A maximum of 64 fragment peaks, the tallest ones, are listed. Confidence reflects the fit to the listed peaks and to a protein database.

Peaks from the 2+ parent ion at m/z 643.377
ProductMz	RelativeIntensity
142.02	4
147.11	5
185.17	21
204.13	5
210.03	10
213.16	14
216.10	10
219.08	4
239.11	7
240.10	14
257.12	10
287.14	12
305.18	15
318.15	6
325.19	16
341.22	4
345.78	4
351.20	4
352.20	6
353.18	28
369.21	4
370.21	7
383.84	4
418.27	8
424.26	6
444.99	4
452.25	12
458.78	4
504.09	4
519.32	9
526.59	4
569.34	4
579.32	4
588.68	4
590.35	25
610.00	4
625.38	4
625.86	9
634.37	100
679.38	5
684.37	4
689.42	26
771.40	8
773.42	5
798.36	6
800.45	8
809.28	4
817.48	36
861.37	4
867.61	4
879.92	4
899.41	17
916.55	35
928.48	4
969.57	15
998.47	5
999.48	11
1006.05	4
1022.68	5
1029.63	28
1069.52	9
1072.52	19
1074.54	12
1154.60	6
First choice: QQIVQVATITGK
Probability: 99%
Not ruled out: none found
Elemental formula: C56H100N16O18
Monoisotopic mass: 1284.7402 Da
Backbone bonds with an ion: 10 of 11
Taxon: Dehalococcoides mccartyi
Order not fixed by the main ion series: none
Fragment ions:
y(1) 147.11
internal IV-CO 185.17
y(2) 204.13
internal IV 213.16
b(2)-H2O 239.11
b(2)-NH3 240.10
b(2) 257.12
y(3) 305.18
internal QIV 341.22
b(3)-H2O 352.20
b(3)-NH3 353.18
b(3) 370.21
y(4) 418.27
b(4)-NH3 452.25
y(9)^2+ 458.78
y(5) 519.32
b(5)-H2O 579.32
y(6) 590.35
parent-H2O^2+ 634.37
b(6)-NH3 679.38
y(7) 689.42
y(8)-NH3 800.45
y(8) 817.48
y(9) 916.55
y(10) 1029.63

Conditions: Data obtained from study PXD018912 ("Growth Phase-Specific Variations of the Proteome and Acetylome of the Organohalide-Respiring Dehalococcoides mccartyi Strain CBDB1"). Species of origin: Dehalococcoides mccartyi CBDB1. Sample conditions: strain: CBDB1; material: cells; medium: carbonate-buffered synthetic medium with acetate, hydrogen and 1,2,3-trichlorobenzene. Enzyme used for proteolysis: trypsin.